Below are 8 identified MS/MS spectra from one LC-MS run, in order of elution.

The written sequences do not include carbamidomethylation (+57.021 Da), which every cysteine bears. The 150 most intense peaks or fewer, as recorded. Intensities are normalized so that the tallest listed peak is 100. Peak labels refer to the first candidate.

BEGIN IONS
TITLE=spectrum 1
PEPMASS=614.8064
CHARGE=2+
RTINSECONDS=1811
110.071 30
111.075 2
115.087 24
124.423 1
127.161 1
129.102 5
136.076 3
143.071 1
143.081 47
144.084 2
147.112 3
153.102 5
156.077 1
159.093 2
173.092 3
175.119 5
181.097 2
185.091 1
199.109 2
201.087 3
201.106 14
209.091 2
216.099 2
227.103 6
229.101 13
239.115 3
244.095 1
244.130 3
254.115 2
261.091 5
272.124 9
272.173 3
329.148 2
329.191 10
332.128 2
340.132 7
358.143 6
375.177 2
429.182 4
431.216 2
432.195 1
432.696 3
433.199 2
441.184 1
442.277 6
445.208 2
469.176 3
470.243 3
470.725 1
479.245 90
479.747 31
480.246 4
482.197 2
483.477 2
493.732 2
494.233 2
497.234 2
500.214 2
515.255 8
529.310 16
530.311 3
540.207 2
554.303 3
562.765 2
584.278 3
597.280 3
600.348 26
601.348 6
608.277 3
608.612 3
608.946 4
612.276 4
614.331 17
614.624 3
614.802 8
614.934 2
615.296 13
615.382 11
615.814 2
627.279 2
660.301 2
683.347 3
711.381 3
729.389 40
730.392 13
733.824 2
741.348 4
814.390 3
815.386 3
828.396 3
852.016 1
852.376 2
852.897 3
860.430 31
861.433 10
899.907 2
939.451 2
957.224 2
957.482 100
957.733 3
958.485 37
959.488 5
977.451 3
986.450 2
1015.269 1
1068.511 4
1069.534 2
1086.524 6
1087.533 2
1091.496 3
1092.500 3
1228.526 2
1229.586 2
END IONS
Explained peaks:
115.087 → a2
143.081 → b2
144.084 → b2 M+1
173.092 → int(AE-CO)
175.119 → y1
199.109 → int(EP-CO)
201.087 → int(AE)
201.106 → int(PM-CO)
209.091 → int(EP-H2O)
227.103 → int(EP)
229.101 → int(PM)
244.130 → a3
254.115 → b3-H2O
261.091 → int(ME)
272.124 → b3
272.173 → y2
329.191 → y3
332.128 → int(MEA)
340.132 → int(EPM-H2O)
358.143 → int(EPM)
429.182 → int(AEPM)
442.277 → y4
470.243 → y9-H2O++
479.245 → y9++
479.747 → y9++ M+1
480.246 → y9++ M+2
500.214 → b5
529.310 → y5
530.311 → y5 M+1
600.348 → y6
601.348 → y6 M+1
614.802 → precursor++
711.381 → y7-H2O
729.389 → y7
730.392 → y7 M+1
860.430 → y8
861.433 → y8 M+1
957.482 → y9
958.485 → y9 M+1
959.488 → y9 M+2
1068.511 → y10-H2O
1086.524 → y10
1087.533 → y10 M+1
Candidates, best first:
- AAEPMEASLGPR (prob. 99%)

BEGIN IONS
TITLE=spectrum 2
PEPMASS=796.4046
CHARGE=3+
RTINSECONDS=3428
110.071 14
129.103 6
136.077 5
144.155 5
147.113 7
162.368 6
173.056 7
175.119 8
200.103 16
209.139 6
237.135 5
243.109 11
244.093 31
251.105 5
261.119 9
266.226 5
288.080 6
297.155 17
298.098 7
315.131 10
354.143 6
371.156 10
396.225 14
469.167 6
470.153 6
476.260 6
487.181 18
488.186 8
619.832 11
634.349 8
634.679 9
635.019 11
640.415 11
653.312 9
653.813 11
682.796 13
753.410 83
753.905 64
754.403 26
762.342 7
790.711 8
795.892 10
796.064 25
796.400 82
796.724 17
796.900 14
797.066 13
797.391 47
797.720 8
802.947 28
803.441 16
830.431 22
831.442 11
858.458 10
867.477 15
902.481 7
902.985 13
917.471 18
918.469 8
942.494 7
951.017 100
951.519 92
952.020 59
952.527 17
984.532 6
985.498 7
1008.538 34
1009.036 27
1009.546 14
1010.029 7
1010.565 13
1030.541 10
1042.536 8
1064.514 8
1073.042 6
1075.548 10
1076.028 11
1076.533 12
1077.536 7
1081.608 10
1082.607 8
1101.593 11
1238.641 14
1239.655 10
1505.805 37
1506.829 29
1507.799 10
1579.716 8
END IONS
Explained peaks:
110.071 → H immonium
173.056 → b2
175.119 → y1
200.103 → int(AQ)
244.093 → b3
297.155 → int(PAQ)
315.131 → int(DAQ)
354.143 → b4-H2O
371.156 → int(PASD)
396.225 → int(PAQV)
469.167 → b5-H2O
470.153 → b5-NH3
476.260 → int(PGLHA)
487.181 → b5
488.186 → b5 M+1
619.832 → y12++
753.410 → y15++
753.905 → y15++ M+1
754.403 → y15++ M+2
796.400 → precursor+++
802.947 → y16++
830.431 → y8
831.442 → y8 M+1
858.458 → y17-NH3++
902.481 → y18++
902.985 → y18++ M+1
917.471 → y9
918.469 → y9 M+1
942.494 → y19-NH3++
951.017 → y19++
951.519 → y19++ M+1
952.020 → y19++ M+2
952.527 → y19++ M+3
1008.538 → y20++
1009.036 → y20++ M+1
1009.546 → y20++ M+2
1030.541 → y10
1101.593 → y11
1238.641 → y12
1239.655 → y12 M+1
1505.805 → y15
Candidates, best first:
- GDAQDPAQVPGLHALSPASDATLR (prob. 99%)

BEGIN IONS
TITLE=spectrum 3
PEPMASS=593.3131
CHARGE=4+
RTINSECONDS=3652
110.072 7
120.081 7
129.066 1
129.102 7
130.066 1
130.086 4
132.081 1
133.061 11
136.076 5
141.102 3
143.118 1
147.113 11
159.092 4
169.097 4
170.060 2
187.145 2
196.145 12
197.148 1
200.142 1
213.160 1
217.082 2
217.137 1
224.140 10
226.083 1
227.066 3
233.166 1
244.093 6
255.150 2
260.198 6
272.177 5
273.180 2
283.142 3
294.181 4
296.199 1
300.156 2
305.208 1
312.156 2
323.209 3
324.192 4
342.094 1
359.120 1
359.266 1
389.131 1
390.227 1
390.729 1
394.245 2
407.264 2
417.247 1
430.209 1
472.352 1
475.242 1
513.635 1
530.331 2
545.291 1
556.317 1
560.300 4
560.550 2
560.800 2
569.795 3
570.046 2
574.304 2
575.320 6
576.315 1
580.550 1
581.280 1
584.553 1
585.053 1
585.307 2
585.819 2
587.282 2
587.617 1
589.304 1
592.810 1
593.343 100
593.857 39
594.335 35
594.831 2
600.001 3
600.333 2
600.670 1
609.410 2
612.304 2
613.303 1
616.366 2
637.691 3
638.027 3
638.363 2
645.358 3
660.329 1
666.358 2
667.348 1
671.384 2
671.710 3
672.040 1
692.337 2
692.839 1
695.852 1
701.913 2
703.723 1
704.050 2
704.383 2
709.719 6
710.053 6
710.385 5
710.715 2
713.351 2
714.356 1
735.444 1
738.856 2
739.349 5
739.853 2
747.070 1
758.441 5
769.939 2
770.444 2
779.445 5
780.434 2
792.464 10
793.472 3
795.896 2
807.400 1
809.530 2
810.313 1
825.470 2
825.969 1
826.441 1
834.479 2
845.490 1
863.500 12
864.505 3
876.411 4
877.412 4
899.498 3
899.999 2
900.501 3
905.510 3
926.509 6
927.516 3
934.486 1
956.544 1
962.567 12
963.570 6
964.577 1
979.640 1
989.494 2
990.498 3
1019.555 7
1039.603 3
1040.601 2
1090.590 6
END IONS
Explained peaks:
110.072 → H immonium
129.102 → y1-H2O
130.086 → y1-NH3
147.113 → y1
226.083 → b2-H2O
227.066 → b2-NH3
244.093 → b2
260.198 → y2
305.208 → y5++
342.094 → b3-NH3
359.120 → b3
359.266 → y3
472.352 → y4
513.635 → y14+++
556.317 → y15+++
600.001 → y16+++
600.333 → y16+++ M+1
600.670 → y16+++ M+2
609.410 → y5
616.366 → y11++
637.691 → y17+++
638.027 → y17+++ M+1
638.363 → y17+++ M+2
671.384 → y18+++
709.719 → y19+++
710.053 → y19+++ M+1
710.385 → y19+++ M+2
710.715 → y19+++ M+3
769.939 → y14++
770.444 → y14++ M+1
809.530 → y7
825.470 → y15-NH3++
825.969 → y15-NH3++ M+1
899.498 → y16++
899.999 → y16++ M+1
900.501 → y16++ M+2
979.640 → y9
Candidates, best first:
- DQDTLMQHGIHDGLTVHLVIK (prob. 99%)
Probable second peptide in the scan: WLSGDEVIYTHWNR, charge 3, m/z 592.62; its peaks: y3 475.242, y4 612.304, y5 713.351, y6 876.411, y7 989.494

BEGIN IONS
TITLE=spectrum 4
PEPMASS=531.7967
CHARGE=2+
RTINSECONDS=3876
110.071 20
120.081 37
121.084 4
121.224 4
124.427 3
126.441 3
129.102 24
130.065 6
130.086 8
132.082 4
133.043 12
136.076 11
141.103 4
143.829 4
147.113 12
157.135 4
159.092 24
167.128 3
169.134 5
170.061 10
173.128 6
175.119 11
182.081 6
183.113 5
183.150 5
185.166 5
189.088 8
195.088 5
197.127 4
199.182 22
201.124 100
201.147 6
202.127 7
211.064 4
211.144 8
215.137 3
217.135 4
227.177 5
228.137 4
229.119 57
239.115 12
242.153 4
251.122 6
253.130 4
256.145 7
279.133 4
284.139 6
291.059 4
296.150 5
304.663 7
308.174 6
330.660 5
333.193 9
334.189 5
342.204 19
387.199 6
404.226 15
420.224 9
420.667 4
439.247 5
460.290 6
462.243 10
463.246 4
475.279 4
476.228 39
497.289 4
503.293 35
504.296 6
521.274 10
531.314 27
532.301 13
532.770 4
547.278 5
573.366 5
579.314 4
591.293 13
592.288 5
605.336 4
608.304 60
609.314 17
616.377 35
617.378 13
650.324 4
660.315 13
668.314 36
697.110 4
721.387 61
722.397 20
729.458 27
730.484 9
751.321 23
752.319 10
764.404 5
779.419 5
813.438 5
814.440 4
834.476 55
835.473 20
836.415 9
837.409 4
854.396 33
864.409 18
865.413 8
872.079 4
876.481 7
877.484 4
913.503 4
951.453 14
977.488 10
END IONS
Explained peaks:
129.102 → y1-H2O
130.086 → y1-NH3
147.113 → y1
159.092 → W immonium
201.124 → a2
202.127 → a2 M+1
229.119 → b2
333.193 → y2
342.204 → b3
420.224 → y3
521.274 → y4
608.304 → y5
721.387 → y6
722.397 → y6 M+1
834.476 → y7
835.473 → y7 M+1
Candidates, best first:
- DLLISTSWK (prob. 99%)

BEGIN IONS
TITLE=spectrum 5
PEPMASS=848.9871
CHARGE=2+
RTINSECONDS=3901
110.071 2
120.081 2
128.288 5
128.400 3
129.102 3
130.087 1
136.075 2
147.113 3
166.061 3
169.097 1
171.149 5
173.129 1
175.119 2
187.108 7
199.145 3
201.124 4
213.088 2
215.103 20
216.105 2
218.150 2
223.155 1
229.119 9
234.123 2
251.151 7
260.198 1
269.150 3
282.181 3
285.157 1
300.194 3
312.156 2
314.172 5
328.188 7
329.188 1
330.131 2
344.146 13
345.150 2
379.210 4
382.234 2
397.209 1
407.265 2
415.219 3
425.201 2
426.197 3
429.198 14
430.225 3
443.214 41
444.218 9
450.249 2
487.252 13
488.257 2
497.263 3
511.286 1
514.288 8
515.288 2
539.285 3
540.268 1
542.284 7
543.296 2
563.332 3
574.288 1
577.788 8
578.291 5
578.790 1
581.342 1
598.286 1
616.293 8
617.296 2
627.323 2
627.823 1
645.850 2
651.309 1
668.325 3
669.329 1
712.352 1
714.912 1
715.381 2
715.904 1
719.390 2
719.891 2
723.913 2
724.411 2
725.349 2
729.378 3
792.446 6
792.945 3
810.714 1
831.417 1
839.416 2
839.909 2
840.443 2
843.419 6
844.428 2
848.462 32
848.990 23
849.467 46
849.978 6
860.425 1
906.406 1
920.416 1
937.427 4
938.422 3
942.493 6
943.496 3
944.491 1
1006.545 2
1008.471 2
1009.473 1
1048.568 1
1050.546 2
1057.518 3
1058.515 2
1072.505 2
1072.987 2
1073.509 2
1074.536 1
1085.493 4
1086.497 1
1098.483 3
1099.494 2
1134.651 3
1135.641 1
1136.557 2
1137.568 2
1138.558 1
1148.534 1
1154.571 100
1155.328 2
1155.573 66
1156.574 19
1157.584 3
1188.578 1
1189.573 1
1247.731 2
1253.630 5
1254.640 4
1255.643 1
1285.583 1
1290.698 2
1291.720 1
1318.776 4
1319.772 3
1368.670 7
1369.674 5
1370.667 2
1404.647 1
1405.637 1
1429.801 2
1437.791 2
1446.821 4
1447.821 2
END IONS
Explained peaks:
110.071 → H immonium
120.081 → F immonium
129.102 → y1-H2O
130.087 → y1-NH3
147.113 → y1
223.155 → a2
251.151 → b2
260.198 → y2
379.210 → b3
407.265 → y3
450.249 → b4
563.332 → b5
581.342 → b10++
645.850 → b11++
714.912 → y12-H2O++
719.390 → b12++
719.891 → b12++ M+1
723.913 → y12++
724.411 → y12++ M+1
792.446 → y13++
792.945 → y13++ M+1
848.990 → precursor++
1006.545 → y8
1048.568 → b9
1134.651 → y9
1247.731 → y10
1290.698 → b11
1318.776 → y11
1319.772 → y11 M+1
1429.801 → y12-NH3
1437.791 → b12
1446.821 → y12
1447.821 → y12 M+1
Candidates, best first:
- IHQALKEDILEFIK (prob. 90%)

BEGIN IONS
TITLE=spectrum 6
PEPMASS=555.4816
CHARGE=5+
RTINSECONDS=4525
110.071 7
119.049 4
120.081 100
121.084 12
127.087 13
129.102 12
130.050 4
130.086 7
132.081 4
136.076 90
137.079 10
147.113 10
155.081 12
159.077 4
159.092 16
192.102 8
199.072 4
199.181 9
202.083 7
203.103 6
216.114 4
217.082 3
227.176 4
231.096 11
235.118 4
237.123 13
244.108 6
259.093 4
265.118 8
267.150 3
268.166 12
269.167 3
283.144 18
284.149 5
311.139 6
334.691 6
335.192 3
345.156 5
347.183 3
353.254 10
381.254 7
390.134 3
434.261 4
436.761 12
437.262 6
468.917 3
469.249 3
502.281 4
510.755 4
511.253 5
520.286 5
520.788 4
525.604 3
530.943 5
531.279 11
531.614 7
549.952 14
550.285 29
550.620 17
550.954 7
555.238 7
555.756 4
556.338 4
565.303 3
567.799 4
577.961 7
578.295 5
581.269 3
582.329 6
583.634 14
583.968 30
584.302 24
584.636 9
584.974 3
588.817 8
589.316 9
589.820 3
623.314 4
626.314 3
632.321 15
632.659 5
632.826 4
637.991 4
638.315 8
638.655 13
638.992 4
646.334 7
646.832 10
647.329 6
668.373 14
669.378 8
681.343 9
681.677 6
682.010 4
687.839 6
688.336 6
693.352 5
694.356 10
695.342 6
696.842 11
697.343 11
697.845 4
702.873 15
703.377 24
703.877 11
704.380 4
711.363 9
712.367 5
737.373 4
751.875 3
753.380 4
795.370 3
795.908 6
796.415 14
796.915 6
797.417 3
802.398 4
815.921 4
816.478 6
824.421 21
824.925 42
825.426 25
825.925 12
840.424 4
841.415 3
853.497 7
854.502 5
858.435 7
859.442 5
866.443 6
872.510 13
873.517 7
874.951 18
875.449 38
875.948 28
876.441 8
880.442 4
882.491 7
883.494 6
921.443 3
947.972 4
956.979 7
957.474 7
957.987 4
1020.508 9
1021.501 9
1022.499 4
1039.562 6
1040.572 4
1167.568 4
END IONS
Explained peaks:
110.071 → H immonium
120.081 → F immonium
121.084 → F immonium M+1
129.102 → y1-H2O
130.086 → y1-NH3
147.113 → y1
203.103 → a2
231.096 → b2
390.134 → int(EEM)
436.761 → y7++
437.262 → y7++ M+1
502.281 → y8++
510.755 → b9++
511.253 → b9++ M+1
567.799 → y9++
623.314 → y10-H2O++
632.321 → y10++
632.826 → y10++ M+1
687.839 → y11-H2O++
688.336 → y11-H2O++ M+1
695.342 → b6
696.842 → y11++
697.343 → y11++ M+1
697.845 → y11++ M+2
753.380 → y12++
872.510 → y7
873.517 → y7 M+1
921.443 → b8
1020.508 → b9
1167.568 → b10
Candidates, best first:
- TEVVEHPEVFTIEEMMPHIQHLK (prob. 99%)
Probable second peptide in the scan: GPLINSEFYTGWLDHWGKPHSTVK, charge 5, m/z 554.68; its peaks: b2 155.081, b3 268.166, y4 434.261, b6 582.329, y6 668.373, b7 711.363, b8 858.435, b9 1021.501

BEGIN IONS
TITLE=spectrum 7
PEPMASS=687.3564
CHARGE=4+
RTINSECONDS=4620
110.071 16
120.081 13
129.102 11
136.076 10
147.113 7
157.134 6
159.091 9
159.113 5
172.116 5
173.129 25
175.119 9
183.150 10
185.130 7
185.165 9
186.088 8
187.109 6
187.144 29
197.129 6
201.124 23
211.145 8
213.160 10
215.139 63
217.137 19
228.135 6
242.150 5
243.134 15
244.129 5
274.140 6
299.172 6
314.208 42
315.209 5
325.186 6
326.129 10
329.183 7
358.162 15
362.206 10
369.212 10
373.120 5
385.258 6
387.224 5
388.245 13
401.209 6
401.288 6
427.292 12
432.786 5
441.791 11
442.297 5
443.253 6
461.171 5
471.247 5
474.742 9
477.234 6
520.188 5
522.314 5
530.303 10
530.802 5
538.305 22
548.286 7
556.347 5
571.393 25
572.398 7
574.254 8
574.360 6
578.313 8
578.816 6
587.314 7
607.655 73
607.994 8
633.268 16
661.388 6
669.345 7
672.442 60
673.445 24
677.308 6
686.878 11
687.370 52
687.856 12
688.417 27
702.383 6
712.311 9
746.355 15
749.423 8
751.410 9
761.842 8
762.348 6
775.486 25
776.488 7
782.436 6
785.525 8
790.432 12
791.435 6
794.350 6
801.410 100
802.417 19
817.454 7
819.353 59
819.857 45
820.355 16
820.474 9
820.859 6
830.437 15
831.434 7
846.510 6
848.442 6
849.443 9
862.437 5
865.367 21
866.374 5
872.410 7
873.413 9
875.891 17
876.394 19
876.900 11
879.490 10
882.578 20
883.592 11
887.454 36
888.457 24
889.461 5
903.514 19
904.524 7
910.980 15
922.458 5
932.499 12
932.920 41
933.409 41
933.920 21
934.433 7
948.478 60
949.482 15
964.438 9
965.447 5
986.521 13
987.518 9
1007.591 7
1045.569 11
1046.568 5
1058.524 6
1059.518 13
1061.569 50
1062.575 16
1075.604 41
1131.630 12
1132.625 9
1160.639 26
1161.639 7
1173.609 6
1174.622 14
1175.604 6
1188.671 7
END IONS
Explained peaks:
110.071 → H immonium
120.081 → F immonium
175.119 → y1
325.186 → int(INP)
326.129 → b3
369.212 → int(PLTG)
401.288 → y3
432.786 → y8-H2O++
441.791 → y8++
442.297 → y8++ M+1
571.393 → y5
572.398 → y5 M+1
672.442 → y6
673.445 → y6 M+1
712.311 → b12++
761.842 → b13++
762.348 → b13++ M+1
785.525 → y7
819.353 → b14++
819.857 → b14++ M+1
820.355 → b14++ M+2
820.859 → b14++ M+3
875.891 → b15++
876.394 → b15++ M+1
876.900 → b15++ M+2
882.578 → y8
932.920 → b16++
Candidates, best first:
- GMHPNKEEHESFVDINPLTGIILR (prob. 99%)
Probable second peptide in the scan: TLVLFPNIDAGSK, charge 2, m/z 687.89; its peaks: y1 147.113, b2 215.139, b3 314.208, y4 362.206, b4 427.292, y5 477.234, b5 574.360, y8 801.410, y9 948.478, y10 1061.569, y11 1160.639

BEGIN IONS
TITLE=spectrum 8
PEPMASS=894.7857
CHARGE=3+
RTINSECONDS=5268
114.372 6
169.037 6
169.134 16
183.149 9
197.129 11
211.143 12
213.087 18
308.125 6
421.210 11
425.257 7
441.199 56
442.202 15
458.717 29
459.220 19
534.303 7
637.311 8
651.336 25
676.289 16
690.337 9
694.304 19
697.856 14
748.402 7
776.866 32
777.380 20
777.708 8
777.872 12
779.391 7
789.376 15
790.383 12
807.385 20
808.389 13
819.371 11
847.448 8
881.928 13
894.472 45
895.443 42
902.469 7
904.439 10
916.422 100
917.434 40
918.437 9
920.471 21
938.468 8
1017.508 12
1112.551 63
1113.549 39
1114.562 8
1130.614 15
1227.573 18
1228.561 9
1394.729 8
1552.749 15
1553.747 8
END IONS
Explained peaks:
169.134 → int(PV-CO)
183.149 → int(IP-CO)
197.129 → int(PV)
211.143 → int(IP)
213.087 → int(PD)
308.125 → int(SGY)
421.210 → int(SGYI)
441.199 → int(PDID)
442.202 → int(PDID) M+1
458.717 → y8++
459.220 → y8++ M+1
651.336 → int(PLPDID)
676.289 → b7-H2O
690.337 → y6
694.304 → b7
776.866 → y14++
779.391 → a8
789.376 → b8-H2O
790.383 → b8-H2O M+1
807.385 → b8
808.389 → b8 M+1
819.371 → y7
881.928 → y16++
902.469 → b9-H2O
916.422 → y8
920.471 → b9
938.468 → y17++
1017.508 → b10
1112.551 → y10
1113.549 → y10 M+1
1130.614 → b11
1227.573 → y11
1552.749 → y14
1553.747 → y14 M+1
Candidates, best first:
- LSADSGYIIPLPDIDPVPEEEDLGK (prob. 90%)

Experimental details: The analysed material came from Mus musculus. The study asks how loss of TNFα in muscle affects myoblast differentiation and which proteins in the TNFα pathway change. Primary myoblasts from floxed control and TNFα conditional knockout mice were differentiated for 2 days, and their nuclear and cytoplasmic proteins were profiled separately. The sample: material: primary myoblasts; genotype: floxed control (Tnf flox); time: 2 days differentiation; extract: cytoplasmic protein fraction. The sample was digested using trypsin. These are HCD spectra acquired on Orbitrap Exploris 480.